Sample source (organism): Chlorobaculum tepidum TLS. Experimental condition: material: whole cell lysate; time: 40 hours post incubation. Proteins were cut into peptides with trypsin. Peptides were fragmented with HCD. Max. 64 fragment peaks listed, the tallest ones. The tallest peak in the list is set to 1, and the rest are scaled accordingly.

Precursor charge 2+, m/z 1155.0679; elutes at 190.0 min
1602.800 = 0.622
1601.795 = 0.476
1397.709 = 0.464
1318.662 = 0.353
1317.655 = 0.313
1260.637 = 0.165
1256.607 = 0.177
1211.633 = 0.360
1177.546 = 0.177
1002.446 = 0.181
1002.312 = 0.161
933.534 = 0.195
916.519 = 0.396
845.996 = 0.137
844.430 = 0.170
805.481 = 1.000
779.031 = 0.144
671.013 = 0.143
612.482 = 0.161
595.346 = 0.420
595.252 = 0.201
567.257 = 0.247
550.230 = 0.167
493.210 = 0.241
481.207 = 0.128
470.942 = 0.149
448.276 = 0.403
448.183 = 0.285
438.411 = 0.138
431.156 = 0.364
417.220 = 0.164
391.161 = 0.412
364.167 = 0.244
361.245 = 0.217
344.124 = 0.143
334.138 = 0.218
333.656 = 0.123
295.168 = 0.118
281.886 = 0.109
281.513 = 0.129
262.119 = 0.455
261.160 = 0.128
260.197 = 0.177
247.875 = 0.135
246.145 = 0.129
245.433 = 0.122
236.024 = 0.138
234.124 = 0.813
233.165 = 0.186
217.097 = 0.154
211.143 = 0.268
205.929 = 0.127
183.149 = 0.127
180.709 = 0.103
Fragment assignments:
y2 +LK: 260.20
y3 +T: 361.25
y4 +S: 448.28
y5 +F: 595.35
y7 +PL: 805.48
y8 +Q: 933.53
y10 +YD: 1211.63
y11 +W: 1397.71
y13 +GF: 1601.80
b2 +NF: 262.12
b3 +E: 391.16
b4 +G: 448.18
b5 +F: 595.25
y8-17: 916.52
b4-17: 431.16
a2: 234.12
a5: 567.26
internal-PL-28: 183.15
internal-PL: 211.14
internal-FI-28: 233.17
internal-FI: 261.16
internal-FEG: 334.14
internal-FEGF: 481.21
y13 M+1: 1602.80
Rank 1: NFEGFIGFWYDQPLFSTLK
Certainty: almost certain
PTMs: none
Molecular formula: C114H153N23O29
Intensity explained: 64%
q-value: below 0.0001
Taxon: Chlorobaculum tepidum
Residues the ladder does not order: N1-F2, G7-F8, Y10-D11, P13-L14, L18-K19